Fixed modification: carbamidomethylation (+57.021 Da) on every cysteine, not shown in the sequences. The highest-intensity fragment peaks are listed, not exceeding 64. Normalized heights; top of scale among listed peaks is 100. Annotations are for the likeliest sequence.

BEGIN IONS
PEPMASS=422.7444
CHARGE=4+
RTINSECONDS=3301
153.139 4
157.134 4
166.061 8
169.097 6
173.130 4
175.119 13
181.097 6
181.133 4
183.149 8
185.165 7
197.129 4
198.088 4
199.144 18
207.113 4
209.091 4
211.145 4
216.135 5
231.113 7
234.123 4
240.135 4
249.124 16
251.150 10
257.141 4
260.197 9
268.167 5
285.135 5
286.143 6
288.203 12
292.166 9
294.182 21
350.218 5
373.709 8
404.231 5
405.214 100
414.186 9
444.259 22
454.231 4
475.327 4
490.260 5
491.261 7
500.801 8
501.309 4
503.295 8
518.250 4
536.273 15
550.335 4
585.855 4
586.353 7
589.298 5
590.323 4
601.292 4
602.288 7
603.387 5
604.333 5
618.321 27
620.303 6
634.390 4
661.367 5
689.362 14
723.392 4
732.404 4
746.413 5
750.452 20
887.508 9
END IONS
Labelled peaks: 260.197 y2 +LK; 475.327 y4 +SK; 603.387 y5 +Q; 750.452 y6 +F; 887.508 y7 +H; 444.259 y7²⁺; 500.801 y8²⁺ +I; 550.335 y9²⁺ +V; 585.855 y10²⁺ +A; 292.166 b2 +YK; 589.298 b5 +EPA; 405.214 b10³⁺; 586.353 y5-NH3; 268.167 PAV internal; 350.218 VIH internal; 491.261 FQSK internal
Possible identities:
* YKEPAVIHFQSKLK | 0.99
Modified residues: none
Chemical formula: C80H126N20O20
Theoretical neutral mass: 1686.9457 Da
Backbone bonds with an ion: 9 of 13
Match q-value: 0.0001
Precursor neutral mass: 1686.948 Da
Residues whose order the peaks leave open: Y1-K2, E3-P4, S11-K12, L13-K14

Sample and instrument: The material is from Bombyx mori. Experimental condition: material: whole animal; time: egg, freshly laid (white); stage: egg. Digestion: trypsin. The mass spectrometer used was Orbitrap Exploris 480, with HCD as the fragmentation method.